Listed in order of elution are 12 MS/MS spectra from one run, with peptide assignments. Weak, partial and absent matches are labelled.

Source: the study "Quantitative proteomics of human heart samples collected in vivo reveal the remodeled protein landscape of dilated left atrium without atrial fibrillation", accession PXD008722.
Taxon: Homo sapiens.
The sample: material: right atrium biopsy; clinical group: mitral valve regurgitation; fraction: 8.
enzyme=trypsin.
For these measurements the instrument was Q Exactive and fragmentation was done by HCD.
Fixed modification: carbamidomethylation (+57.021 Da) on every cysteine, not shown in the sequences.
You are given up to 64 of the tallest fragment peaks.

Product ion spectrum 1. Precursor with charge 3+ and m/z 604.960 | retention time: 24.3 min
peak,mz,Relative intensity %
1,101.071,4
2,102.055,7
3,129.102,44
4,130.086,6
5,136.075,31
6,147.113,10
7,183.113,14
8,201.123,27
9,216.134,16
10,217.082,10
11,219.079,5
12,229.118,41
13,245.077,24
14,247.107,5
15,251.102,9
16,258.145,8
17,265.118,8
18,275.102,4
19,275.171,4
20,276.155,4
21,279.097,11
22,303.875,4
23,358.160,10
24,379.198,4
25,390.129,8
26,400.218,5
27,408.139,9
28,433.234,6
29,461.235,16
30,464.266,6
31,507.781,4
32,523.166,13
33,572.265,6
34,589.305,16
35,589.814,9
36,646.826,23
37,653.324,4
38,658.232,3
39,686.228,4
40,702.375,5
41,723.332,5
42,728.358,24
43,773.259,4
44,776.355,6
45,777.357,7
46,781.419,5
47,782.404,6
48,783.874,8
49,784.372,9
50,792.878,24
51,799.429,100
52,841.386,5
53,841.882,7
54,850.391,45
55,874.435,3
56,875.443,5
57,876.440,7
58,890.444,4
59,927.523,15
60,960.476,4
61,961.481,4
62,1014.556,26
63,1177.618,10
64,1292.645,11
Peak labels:
* 147.113 = y1
* 276.155 = y2
* 461.235 = y4
* 702.375 = y6
* 799.429 = y7
* 400.218 = y7^2+
* 927.523 = y8
* 464.266 = y8^2+
* 1014.556 = y9
* 507.781 = y9^2+
* 1177.618 = y10
* 1292.645 = y11
* 646.826 = y11^2+
* 728.358 = y12^2+
* 792.878 = y13^2+
* 850.391 = y14^2+
* 229.118 = b2
* 358.160 = b3
* 129.102 = y1-H2O
* 130.086 = y1-NH3
* 258.145 = y2-H2O
* 572.265 = y5-NH3
* 782.404 = y7-NH3
* 783.874 = y13-H2O^2+
* 784.372 = y13-NH3^2+
* 841.386 = y14-H2O^2+
* 841.882 = y14-NH3^2+
* 201.123 = a2
* 216.134 = internal-SK
* 217.082 = internal-DE-CO
* 245.077 = internal-DE
* 251.102 = internal-YS
* 279.097 = internal-YD
* 379.198 = internal-YSK
* 390.129 = internal-DEY-H2O
* 408.139 = internal-DEY
* 523.166 = internal-DEYD
* 653.324 = internal-PIQGQQ(deam)
* 101.071 = immonium Q
* 102.055 = immonium E
* 136.075 = immonium Y
Sequences that fit:
  IDEYDYSKPIQGQQ(deam)K (toss-up, 55%)
  IDEYDYSKPIQGQ(deam)QK (toss-up, 45%)
The fragments leave the site open.
Protein: Succinate dehydrogenase [ubiquinone] flavoprotein subunit, mitochondrial (SDHA, P31040)

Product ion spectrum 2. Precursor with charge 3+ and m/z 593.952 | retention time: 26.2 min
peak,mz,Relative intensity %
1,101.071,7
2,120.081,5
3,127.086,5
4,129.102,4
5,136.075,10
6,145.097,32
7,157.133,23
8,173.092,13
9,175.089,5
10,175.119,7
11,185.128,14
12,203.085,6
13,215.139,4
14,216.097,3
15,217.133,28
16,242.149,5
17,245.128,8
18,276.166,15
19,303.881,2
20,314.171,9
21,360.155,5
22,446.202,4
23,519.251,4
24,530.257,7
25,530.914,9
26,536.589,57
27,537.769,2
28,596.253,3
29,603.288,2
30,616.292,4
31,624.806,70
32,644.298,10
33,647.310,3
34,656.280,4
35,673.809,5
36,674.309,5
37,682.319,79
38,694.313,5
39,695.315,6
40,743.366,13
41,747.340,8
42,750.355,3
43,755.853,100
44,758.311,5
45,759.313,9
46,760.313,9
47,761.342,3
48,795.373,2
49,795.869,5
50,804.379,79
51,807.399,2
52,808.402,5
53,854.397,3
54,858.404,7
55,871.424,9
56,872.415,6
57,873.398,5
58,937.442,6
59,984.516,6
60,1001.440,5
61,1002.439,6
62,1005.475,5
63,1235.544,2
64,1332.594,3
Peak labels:
* 175.119 = y1
* 276.166 = y2
* 519.251 = y4
* 647.310 = y5
* 858.404 = y7
* 1005.475 = y8
* 624.806 = y10^2+
* 682.319 = y11^2+
* 755.853 = y12^2+
* 804.379 = y13^2+
* 536.589 = y13^3+
* 173.092 = b2
* 616.292 = y10-NH3^2+
* 673.809 = y11-NH3^2+
* 747.340 = y12-NH3^2+
* 795.373 = y13-H2O^2+
* 795.869 = y13-NH3^2+
* 145.097 = a2
* 242.149 = a3
* 217.133 = internal-PF-CO
* 245.128 = internal-PF
* 360.155 = internal-PFD
* 603.288 = internal-PFDSR
* 750.355 = internal-PFDSRF
* 101.071 = immonium Q
* 120.081 = immonium F
* 674.309 = y11-NH3^2+ 13C
Sequences that fit:
  TAPFDSRFPNQNQ(deam)TR (toss-up, 60%)
  TAPFDSRFPNQN(deam)QTR (long shot, 35%)
The fragments leave the site open.
Protein: Cytochrome c oxidase subunit 6B1 (COX6B1, P14854)

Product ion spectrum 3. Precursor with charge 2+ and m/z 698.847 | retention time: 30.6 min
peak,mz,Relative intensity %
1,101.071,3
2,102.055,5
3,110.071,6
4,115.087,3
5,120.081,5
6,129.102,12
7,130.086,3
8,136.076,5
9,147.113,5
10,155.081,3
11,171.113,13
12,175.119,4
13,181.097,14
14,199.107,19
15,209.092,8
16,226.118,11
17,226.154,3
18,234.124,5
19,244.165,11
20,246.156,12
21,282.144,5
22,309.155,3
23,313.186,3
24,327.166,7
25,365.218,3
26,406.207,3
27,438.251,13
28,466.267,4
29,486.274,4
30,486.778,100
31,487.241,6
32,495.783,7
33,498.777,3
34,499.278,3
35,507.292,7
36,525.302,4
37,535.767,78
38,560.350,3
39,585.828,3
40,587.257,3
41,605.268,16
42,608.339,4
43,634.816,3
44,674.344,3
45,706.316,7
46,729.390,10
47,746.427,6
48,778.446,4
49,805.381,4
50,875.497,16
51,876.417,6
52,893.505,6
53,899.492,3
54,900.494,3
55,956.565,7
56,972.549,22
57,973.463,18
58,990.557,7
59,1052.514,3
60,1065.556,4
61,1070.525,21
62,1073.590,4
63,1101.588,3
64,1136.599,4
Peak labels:
* 147.113 = y1
* 244.165 = y2
* 605.268 = y5
* 706.316 = y6
* 805.381 = y7
* 876.417 = y8
* 487.241 = y9^2+
* 1070.525 = y10
* 535.767 = y10^2+
* 634.816 = y12^2+
* 226.118 = b3
* 327.166 = b4
* 129.102 = y1-H2O
* 130.086 = y1-NH3
* 226.154 = y2-H2O
* 313.186 = y3-H3PO4
* 507.292 = y5-H3PO4
* 587.257 = y5-H2O
* 608.339 = y6-H3PO4
* 778.446 = y8-H3PO4
* 875.497 = y9-H3PO4
* 438.251 = y9-H3PO4^2+
* 972.549 = y10-H3PO4
* 1052.514 = y10-H2O
* 486.778 = y10-H3PO4^2+
* 1073.590 = y11-H3PO4
* 585.828 = y12-H3PO4^2+
* 309.155 = b4-H2O
* 406.207 = b5-H2O
* 101.071 = a2
* 171.113 = internal-AV
* 181.097 = internal-PT-H2O
* 199.107 = internal-PT
* 365.218 = internal-PPAV
* 466.267 = internal-PPAVT
Sequences that fit:
  GAPTPPAVTPPS(ph)PK (very likely, 95%)
Molecular formula: C60H98N15O21P | Cleavages seen: 10 of 13 | Protein: Nascent polypeptide-associated complex subunit alpha, muscle-specific form (NACA, E9PAV3)

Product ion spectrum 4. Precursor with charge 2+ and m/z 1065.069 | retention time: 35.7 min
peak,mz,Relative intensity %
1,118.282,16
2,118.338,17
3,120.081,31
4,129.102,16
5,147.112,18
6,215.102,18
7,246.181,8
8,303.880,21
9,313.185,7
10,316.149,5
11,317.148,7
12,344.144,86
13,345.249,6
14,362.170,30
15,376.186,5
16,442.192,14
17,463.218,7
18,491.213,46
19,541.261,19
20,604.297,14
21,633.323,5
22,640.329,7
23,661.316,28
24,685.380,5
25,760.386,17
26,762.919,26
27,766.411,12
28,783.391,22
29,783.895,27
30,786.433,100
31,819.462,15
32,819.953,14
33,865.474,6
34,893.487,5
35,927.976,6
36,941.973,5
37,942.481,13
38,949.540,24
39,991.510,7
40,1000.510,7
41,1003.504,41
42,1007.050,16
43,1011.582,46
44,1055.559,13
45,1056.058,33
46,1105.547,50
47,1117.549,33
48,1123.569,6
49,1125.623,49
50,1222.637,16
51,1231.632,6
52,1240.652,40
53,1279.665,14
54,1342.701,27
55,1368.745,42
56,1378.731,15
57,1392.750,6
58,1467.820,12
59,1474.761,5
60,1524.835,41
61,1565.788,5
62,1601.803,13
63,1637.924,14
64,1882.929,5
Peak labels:
* 147.112 = y1
* 246.181 = y2
* 345.249 = y3
* 786.433 = y7
* 1011.582 = y9
* 1125.623 = y10
* 1240.652 = y11
* 1368.745 = y12
* 1467.820 = y13
* 1524.835 = y14
* 762.919 = y14^2+
* 1637.924 = y15
* 819.462 = y15^2+
* 949.540 = y17^2+
* 1007.050 = y18^2+
* 344.144 = b3
* 491.213 = b4
* 604.297 = b5
* 661.316 = b6
* 760.386 = b7
* 1003.504 = b9
* 1117.549 = b10
* 1342.701 = b12
* 941.973 = b17^2+
* 991.510 = b18^2+
* 129.102 = y1-H2O
* 1222.637 = y11-H2O
* 316.149 = a3
* 463.218 = a4
* 633.323 = a6
* 1055.559 = p-H2O^2+
* 1056.058 = p-NH3^2+
* 313.185 = internal-KPS
* 376.186 = internal-DLF
* 442.192 = internal-PSQE
* 541.261 = internal-PSQEV
* 640.329 = internal-PSQEVV
* 120.081 = immonium F
* 942.481 = b17^2+ 13C
Sequences that fit:
  DDLFLGVKDNPKPSQEVVK via the M+1 peak (near certain, 99%)
Molecular formula: C95H154N24O31 | Cleavages seen: 14 of 18 | Protein: Histone-lysine N-methyltransferase SMYD1 (SMYD1, Q8NB12)

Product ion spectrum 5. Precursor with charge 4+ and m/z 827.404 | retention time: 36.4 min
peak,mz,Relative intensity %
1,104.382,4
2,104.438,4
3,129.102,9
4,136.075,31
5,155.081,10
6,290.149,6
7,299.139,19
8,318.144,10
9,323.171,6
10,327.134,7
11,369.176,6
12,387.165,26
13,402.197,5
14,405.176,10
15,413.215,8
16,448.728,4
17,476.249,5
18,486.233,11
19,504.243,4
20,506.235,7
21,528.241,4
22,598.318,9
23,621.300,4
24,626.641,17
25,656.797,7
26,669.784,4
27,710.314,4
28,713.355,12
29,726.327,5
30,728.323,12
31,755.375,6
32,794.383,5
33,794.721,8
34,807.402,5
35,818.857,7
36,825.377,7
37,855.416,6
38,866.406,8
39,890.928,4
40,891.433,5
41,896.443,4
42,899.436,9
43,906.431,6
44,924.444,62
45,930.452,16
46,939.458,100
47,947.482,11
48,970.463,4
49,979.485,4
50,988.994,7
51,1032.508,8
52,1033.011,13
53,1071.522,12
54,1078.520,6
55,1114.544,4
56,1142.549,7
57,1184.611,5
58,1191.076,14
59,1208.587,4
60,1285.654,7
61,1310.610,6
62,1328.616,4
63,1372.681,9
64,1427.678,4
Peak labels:
* 413.215 = y3
* 528.241 = y4
* 713.355 = y6
* 899.436 = y7
* 1071.522 = y9
* 1184.611 = y10
* 1285.654 = y11
* 1372.681 = y12
* 755.375 = y13^2+
* 855.416 = y15^2+
* 890.928 = y16^2+
* 939.458 = y17^2+
* 626.641 = y17^3+
* 988.994 = y18^2+
* 1032.508 = y19^2+
* 1142.549 = y21^2+
* 1191.076 = y22^2+
* 794.383 = y22^3+
* 327.134 = b2
* 728.323 = b6
* 825.377 = b7
* 924.444 = b8
* 1078.520 = b10
* 621.300 = b11^2+
* 1328.616 = b12
* 1427.678 = b13
* 129.102 = y1-H2O
* 930.452 = y17-H2O^2+
* 710.314 = b6-H2O
* 906.431 = b8-H2O
* 1310.610 = b12-H2O
* 299.139 = a2
* 155.081 = internal-PG
* 318.144 = internal-PGY
* 369.176 = internal-PAAE
* 402.197 = internal-GTKD
* 405.176 = internal-PGYS
* 504.243 = internal-PGYSV
* 506.235 = internal-PAAEH
* 136.075 = immonium Y
* 794.721 = y22^3+ 13C
* 891.433 = y16^2+ 13C
* 1033.011 = y19^2+ 13C
Sequences that fit:
  YYGTKDPVPGYSVPAAEHSTITAWGKDHEK via the M+2 peak (near certain, 99%)
Molecular formula: C150H218N38O47 | Cleavages seen: 20 of 29 | Protein: Nicotinamide phosphoribosyltransferase (NAMPT, P43490)

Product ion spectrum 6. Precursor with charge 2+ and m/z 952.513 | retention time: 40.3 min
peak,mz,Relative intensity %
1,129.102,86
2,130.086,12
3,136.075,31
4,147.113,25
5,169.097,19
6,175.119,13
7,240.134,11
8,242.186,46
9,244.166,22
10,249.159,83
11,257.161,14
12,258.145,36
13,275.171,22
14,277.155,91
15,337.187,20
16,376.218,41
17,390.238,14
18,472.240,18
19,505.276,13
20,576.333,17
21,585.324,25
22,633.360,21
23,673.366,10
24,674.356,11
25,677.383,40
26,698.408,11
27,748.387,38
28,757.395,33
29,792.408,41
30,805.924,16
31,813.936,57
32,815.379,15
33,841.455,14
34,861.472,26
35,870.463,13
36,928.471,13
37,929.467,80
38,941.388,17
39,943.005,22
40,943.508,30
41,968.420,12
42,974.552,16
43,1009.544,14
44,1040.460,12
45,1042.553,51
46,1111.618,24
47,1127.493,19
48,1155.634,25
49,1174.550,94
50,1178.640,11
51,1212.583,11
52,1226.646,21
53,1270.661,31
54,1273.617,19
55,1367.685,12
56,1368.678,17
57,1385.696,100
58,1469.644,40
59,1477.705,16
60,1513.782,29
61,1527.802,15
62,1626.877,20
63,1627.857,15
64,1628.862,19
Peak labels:
* 147.113 = y1
* 275.171 = y2
* 376.218 = y3
* 576.333 = y5
* 677.383 = y6
* 792.408 = y7
* 929.467 = y8
* 1042.553 = y9
* 1155.634 = y10
* 1270.661 = y11
* 1385.696 = y12
* 1513.782 = y13
* 757.395 = y13^2+
* 1626.877 = y14
* 813.936 = y14^2+
* 277.155 = b2
* 390.238 = b3
* 633.360 = b5
* 748.387 = b6
* 861.472 = b7
* 974.552 = b8
* 1111.618 = b9
* 1226.646 = b10
* 1527.802 = b13
* 1628.862 = b14
* 129.102 = y1-H2O
* 130.086 = y1-NH3
* 257.161 = y2-H2O
* 258.145 = y2-NH3
* 1367.685 = y12-H2O
* 805.924 = b14-H2O^2+
* 249.159 = a2
* 943.005 = p-H2O^2+
* 242.186 = internal-LK
* 472.240 = internal-LKDD
* 136.075 = immonium Y
* 943.508 = p-H2O^2+ 13C
* 1368.678 = y12-H2O 13C
Sequences that fit:
  YILKDDILHDTSLTQK via the M+1 peak (near certain, 99%)
Molecular formula: C85H139N21O28 | Cleavages seen: 13 of 15 | Protein: Cardiomyopathy-associated protein 5 (CMYA5, Q8N3K9)

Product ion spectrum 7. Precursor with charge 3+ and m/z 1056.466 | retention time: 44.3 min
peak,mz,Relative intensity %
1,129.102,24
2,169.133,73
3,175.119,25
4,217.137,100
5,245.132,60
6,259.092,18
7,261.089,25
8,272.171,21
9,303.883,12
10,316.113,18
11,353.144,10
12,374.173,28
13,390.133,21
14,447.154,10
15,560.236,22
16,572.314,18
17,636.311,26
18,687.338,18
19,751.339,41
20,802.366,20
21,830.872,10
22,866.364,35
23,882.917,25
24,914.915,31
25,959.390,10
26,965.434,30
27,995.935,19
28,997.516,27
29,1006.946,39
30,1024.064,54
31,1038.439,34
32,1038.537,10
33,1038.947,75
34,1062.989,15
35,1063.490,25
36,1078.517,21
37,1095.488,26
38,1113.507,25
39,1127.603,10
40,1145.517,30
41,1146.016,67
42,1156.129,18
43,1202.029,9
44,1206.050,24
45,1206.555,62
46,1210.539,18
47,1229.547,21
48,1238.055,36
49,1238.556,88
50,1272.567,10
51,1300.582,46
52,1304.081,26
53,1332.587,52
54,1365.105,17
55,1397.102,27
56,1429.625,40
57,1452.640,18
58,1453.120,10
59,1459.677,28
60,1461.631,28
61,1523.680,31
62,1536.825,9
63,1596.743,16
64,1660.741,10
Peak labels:
* 175.119 = y1
* 636.311 = y5
* 751.339 = y6
* 866.364 = y7
* 965.434 = y8
* 1078.517 = y9
* 1523.680 = y13
* 1660.741 = y14
* 830.872 = y14^2+
* 914.915 = y16^2+
* 1038.439 = y18^2+
* 1145.517 = y20^2+
* 1238.055 = y22^2+
* 245.132 = b2
* 374.173 = b3
* 560.236 = b5
* 572.314 = y5-CH4SO
* 687.338 = y6-CH4SO
* 802.366 = y7-CH4SO
* 1127.603 = y10-CH4SO
* 1459.677 = y13-CH4SO
* 1596.743 = y14-CH4SO
* 882.917 = y16-CH4SO^2+
* 1206.050 = y22-CH4SO^2+
* 1229.547 = y22-NH3^2+
* 959.390 = b9-H2O
* 217.137 = a2
* 316.113 = internal-EEG
* 390.133 = internal-MEE
* 447.154 = internal-MEEG
* 1038.947 = y18^2+ 13C
* 1146.016 = y20^2+ 13C
* 1206.555 = y22-CH4SO^2+ 13C
* 1238.556 = y22^2+ 13C
Sequences that fit:
  IMEEGMGQTISCPAHGCDILVDDNTVM(ox)R via the M+2 peak (near certain, 98%)
Molecular formula: C127H209N37O47S5 | Cleavages seen: 15 of 27 | Protein: E3 ubiquitin-protein ligase ARIH1 (ARIH1, Q9Y4X5)

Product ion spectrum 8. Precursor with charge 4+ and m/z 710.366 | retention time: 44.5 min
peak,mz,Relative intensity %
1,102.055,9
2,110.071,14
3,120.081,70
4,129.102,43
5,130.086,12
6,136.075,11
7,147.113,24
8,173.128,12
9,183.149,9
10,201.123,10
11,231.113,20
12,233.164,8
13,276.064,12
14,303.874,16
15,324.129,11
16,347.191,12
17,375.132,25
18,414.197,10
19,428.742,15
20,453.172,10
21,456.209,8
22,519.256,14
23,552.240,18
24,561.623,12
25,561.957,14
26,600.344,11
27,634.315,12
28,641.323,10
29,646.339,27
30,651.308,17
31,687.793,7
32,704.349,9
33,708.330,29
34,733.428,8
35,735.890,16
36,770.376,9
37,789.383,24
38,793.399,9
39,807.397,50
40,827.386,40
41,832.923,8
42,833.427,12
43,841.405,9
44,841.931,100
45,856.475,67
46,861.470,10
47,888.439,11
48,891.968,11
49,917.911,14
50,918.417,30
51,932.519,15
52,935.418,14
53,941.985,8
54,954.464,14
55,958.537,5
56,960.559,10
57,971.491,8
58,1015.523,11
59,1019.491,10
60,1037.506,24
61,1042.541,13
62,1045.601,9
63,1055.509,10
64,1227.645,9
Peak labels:
* 147.113 = y1
* 347.191 = y3
* 646.339 = y6
* 856.475 = y8
* 428.742 = y8^2+
* 1042.541 = y10
* 1227.645 = y12
* 735.890 = y14^2+
* 793.399 = y15^2+
* 841.931 = y16^2+
* 561.623 = y16^3+
* 941.985 = y18^2+
* 1015.523 = y19^2+
* 324.129 = b3
* 453.172 = b4
* 552.240 = b5
* 651.308 = b6
* 708.330 = b7
* 807.397 = b8
* 954.464 = b9
* 1055.509 = b10
* 129.102 = y1-H2O
* 130.086 = y1-NH3
* 832.923 = y16-H2O^2+
* 789.383 = b8-H2O
* 1037.506 = b10-H2O
* 519.256 = b10-H2O^2+
* 102.055 = a1
* 173.128 = internal-TV-CO
* 201.123 = internal-TV
* 456.209 = internal-PDKD
* 641.323 = internal-PDKDGK
* 110.071 = immonium H
* 120.081 = immonium F
* 561.957 = y16^3+ 13C
* 833.427 = y16-H2O^2+ 13C
Sequences that fit:
  EGHEVVGVFTVPDKDGKADPLGLEAEK via the M+2 peak (near certain, 99%)
Molecular formula: C125H198N32O43 | Cleavages seen: 17 of 26 | Protein: Cytosolic 10-formyltetrahydrofolate dehydrogenase (ALDH1L1, O75891)

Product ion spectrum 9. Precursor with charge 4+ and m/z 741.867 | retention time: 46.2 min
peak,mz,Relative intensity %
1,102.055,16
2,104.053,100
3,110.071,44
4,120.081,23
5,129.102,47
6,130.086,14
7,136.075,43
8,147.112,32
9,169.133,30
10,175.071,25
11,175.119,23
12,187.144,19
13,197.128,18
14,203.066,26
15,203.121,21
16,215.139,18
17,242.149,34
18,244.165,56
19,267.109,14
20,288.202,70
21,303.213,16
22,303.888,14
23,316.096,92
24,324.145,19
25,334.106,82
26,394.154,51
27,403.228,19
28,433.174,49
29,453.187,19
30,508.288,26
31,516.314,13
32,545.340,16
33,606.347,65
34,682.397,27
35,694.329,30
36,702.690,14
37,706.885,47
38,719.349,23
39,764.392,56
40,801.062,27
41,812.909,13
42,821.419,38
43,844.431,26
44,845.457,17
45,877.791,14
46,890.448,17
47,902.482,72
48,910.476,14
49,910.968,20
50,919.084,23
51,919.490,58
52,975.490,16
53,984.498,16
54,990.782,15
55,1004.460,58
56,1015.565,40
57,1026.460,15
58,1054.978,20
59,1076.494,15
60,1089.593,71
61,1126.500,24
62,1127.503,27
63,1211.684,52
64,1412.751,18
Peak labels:
* 147.112 = y1
* 303.213 = y2
* 545.340 = y4
* 682.397 = y5
* 845.457 = y6
* 902.482 = y7
* 1015.565 = y8
* 508.288 = y8^2+
* 1211.684 = y10
* 606.347 = y10^2+
* 1412.751 = y13
* 706.885 = y13^2+
* 764.392 = y14^2+
* 821.419 = y15^2+
* 844.431 = y22^3+
* 203.066 = b2
* 334.106 = b3
* 433.174 = b4
* 1126.500 = b9
* 129.102 = y1-H2O
* 130.086 = y1-NH3
* 812.909 = y15-NH3^2+
* 910.476 = y17-H2O^2+
* 910.968 = y17-NH3^2+
* 975.490 = y18-NH3^2+
* 316.096 = b3-H2O
* 175.071 = a2
* 169.133 = internal-PV-CO
* 197.128 = internal-PV
* 242.149 = internal-IQ
* 267.109 = internal-HE
* 324.145 = internal-WH
* 453.187 = internal-WHE
* 102.055 = immonium E
* 104.053 = immonium M
* 110.071 = immonium H
* 136.075 = immonium Y
* 1127.503 = b9 13C
Sequences that fit:
  DSMVIQWHEPVNN(deam)GGSPVIGYHLERK via the M+1 peak (very likely, 90%)
Molecular formula: C131H199N37O40S | Cleavages seen: 15 of 25 | Protein: Titin (TTN, Q8WZ42)

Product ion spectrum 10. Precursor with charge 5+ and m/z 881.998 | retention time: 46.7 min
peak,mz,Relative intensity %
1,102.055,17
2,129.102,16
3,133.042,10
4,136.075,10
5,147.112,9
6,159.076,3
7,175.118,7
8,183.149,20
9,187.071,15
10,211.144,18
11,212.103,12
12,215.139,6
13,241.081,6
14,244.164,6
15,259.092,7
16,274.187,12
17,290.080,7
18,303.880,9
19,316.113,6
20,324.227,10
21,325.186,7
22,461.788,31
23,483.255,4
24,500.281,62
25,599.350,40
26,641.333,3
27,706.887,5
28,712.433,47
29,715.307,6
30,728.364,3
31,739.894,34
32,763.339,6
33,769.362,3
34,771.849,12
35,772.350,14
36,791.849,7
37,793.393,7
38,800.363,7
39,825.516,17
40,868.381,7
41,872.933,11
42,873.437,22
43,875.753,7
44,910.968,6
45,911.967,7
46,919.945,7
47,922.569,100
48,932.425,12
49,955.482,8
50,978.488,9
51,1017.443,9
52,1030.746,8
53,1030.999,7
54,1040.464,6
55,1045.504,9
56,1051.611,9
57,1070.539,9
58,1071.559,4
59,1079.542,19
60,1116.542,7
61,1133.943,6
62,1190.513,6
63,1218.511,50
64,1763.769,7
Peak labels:
* 175.118 = y1
* 274.187 = y2
* 500.281 = y4
* 599.350 = y5
* 712.433 = y6
* 825.516 = y7
* 922.569 = y8
* 461.788 = y8^2+
* 1051.611 = y9
* 641.333 = b6
* 728.364 = b7
* 1017.443 = b9
* 1218.511 = b11
* 715.307 = b13^2+
* 771.849 = b14^2+
* 800.363 = b15^2+
* 483.255 = y4-NH3
* 763.339 = b14-NH3^2+
* 791.849 = b15-NH3^2+
* 1190.513 = a11
* 159.076 = internal-EG-CO
* 183.149 = internal-PL-CO
* 187.071 = internal-EG
* 211.144 = internal-PL
* 212.103 = internal-NP
* 241.081 = internal-EE-H2O
* 259.092 = internal-EE
* 290.080 = internal-CE
* 316.113 = internal-EGE
* 324.227 = internal-PLI
* 325.186 = internal-PNL
* 102.055 = immonium E
* 133.042 = immonium C(cam)
* 136.075 = immonium Y
* 772.350 = b14^2+ 13C
Sequences that fit:
  VRAEGQSCESNPNLGYPCNHVM(ox)LSCCEGEEPLIVPEVR via the M+3 peak (likely, 70%)
  VRAEGQSCESNPNLGYPCN(deam)HVM(ox)LSCCEGEEPLIVPEVR via the M+2 peak (long shot, 15%)
  something unlisted (long shot, 15%)
A deamidated peptide is hard to tell from a heavier isotope of the unmodified one.
Protein: Fibulin-2 (FBLN2, P98095)

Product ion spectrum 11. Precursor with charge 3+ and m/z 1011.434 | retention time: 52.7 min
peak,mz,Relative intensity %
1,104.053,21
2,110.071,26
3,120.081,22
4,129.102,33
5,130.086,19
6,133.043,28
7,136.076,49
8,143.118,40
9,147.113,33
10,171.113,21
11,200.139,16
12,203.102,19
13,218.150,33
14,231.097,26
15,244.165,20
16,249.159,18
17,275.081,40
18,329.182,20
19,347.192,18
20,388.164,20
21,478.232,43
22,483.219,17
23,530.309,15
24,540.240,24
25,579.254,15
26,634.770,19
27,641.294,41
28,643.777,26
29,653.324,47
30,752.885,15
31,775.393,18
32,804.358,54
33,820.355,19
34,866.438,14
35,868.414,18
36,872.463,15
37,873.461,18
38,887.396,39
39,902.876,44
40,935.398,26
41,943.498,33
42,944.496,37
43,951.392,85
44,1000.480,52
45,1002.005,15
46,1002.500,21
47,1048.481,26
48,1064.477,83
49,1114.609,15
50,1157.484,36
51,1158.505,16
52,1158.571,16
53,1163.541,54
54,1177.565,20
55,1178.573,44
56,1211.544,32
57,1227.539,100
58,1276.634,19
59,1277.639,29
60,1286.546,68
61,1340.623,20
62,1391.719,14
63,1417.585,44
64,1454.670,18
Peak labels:
* 147.113 = y1
* 218.150 = y2
* 347.192 = y3
* 478.232 = y4
* 641.294 = y5
* 804.358 = y6
* 951.392 = y7
* 1064.477 = y8
* 1227.539 = y9
* 1340.623 = y10
* 1454.670 = y11
* 231.097 = b2
* 540.240 = b5
* 653.324 = b6
* 868.414 = b9
* 579.254 = b12^2+
* 1286.546 = b13
* 643.777 = b13^2+
* 1417.585 = b14
* 902.876 = b17^2+
* 129.102 = y1-H2O
* 130.086 = y1-NH3
* 200.139 = y2-H2O
* 329.182 = y3-H2O
* 887.396 = y7-CH4SO
* 1000.480 = y8-CH4SO
* 1163.541 = y9-CH4SO
* 634.770 = b13-H2O^2+
* 203.102 = a2
* 143.118 = internal-IG-CO
* 171.113 = internal-IG
* 275.081 = internal-CN
* 388.164 = internal-CNL
* 104.053 = immonium M
* 110.071 = immonium H
* 133.043 = immonium C(cam)
* 136.076 = immonium Y
Sequences that fit:
  TEATHIGGTSSDEMCNLYIM(ox)YYMEAK via the M+1 peak (near certain, 99%)
Molecular formula: C128H195N31O46S4 | Cleavages seen: 18 of 25 | Protein: Peptidyl-glycine alpha-amidating monooxygenase (PAM, P19021)

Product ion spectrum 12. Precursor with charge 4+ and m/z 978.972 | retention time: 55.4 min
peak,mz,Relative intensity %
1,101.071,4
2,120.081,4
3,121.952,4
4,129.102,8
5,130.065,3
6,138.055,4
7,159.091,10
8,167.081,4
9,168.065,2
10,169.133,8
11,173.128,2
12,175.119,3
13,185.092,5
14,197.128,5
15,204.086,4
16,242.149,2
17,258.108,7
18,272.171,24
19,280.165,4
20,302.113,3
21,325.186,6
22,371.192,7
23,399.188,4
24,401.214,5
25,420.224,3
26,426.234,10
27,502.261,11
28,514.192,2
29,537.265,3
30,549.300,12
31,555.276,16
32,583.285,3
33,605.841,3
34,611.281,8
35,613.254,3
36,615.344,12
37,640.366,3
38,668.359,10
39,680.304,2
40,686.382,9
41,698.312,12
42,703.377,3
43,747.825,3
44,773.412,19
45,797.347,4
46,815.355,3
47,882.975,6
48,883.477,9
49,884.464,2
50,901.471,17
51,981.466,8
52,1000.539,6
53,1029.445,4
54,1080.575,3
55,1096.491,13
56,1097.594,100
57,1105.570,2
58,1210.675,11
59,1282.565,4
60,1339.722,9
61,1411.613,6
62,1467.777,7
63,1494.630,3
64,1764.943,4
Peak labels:
* 175.119 = y1
* 272.171 = y2
* 401.214 = y3
* 502.261 = y4
* 615.344 = y5
* 686.382 = y6
* 773.412 = y7
* 901.471 = y8
* 1000.539 = y9
* 1097.594 = y10
* 549.300 = y10^2+
* 1210.675 = y11
* 605.841 = y11^2+
* 1339.722 = y12
* 1467.777 = y13
* 1764.943 = y16
* 882.975 = y16^2+
* 611.281 = b5
* 698.312 = b6
* 981.466 = b9
* 1096.491 = b10
* 1282.565 = b11
* 1411.613 = b12
* 1080.575 = y10-NH3
* 680.304 = b6-H2O
* 747.825 = b13-H2O^2+
* 1029.445 = b18-H2O^2+
* 583.285 = a5
* 167.081 = internal-SP-H2O
* 169.133 = internal-PV-CO
* 185.092 = internal-SP
* 197.128 = internal-PV
* 242.149 = internal-IQ
* 258.108 = internal-QE
* 302.113 = internal-DW
* 325.186 = internal-PVQ
* 371.192 = internal-IQE
* 399.188 = internal-PSVD
* 420.224 = internal-KGFS
* 426.234 = internal-PSIQ
* 555.276 = internal-PSIQE
* 668.359 = internal-PSIQEL
* 101.071 = immonium Q
* 120.081 = immonium F
* 159.091 = immonium W
* 883.477 = y16^2+ 13C
Sequences that fit:
  DYKGFSPSVDWETVDFDSAPSIQELPVQSAITEPR via the M+2 peak (near certain, 99%)
Molecular formula: C175H260N42O60 | Cleavages seen: 20 of 34 | Protein: Sulfite oxidase, mitochondrial (SUOX, P51687)